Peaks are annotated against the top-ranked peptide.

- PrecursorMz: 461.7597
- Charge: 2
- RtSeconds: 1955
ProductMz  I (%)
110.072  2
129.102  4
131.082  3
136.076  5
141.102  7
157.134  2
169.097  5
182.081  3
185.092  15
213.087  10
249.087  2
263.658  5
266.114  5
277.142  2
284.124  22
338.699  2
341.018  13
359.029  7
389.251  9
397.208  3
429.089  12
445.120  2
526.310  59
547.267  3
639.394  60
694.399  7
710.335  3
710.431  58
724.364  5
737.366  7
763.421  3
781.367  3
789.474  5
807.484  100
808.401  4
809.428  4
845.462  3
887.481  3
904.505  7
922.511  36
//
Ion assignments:
ion	m/z
imm. H	110.072
PA-CO internal	141.102
PA internal	169.097
a2	185.092
b2	213.087
y4^2	263.658
b3-H2O	266.114
b3	284.124
y3	389.251
b4	397.208
y4	526.310
y5	639.394
y6	710.431
y7-H2O	789.474
y7	807.484
parent	922.511
Possible sequences: {"DPALHRTL": "99%"}
Modified residues: none
Formula: C40H67N13O12
Calculated mass: 921.5032 Da
Share of listed intensity explained: 79%
Cleavages seen: 5 of 7
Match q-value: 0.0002
From protein: DNA polymerase epsilon catalytic subunit A (POLE, Q07864)
Taxon: Homo sapiens
Order not shown by the fragments: R6-L8

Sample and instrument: Origin (species): Homo sapiens. Sample conditions: material: primary tumor tissue (colon); clinical group: colorectal adenocarcinoma; extract: HLA class I peptides (W6/32 immunoprecipitation). The workflow contained no protease digestion step. Spectra were acquired on Orbitrap Ascend.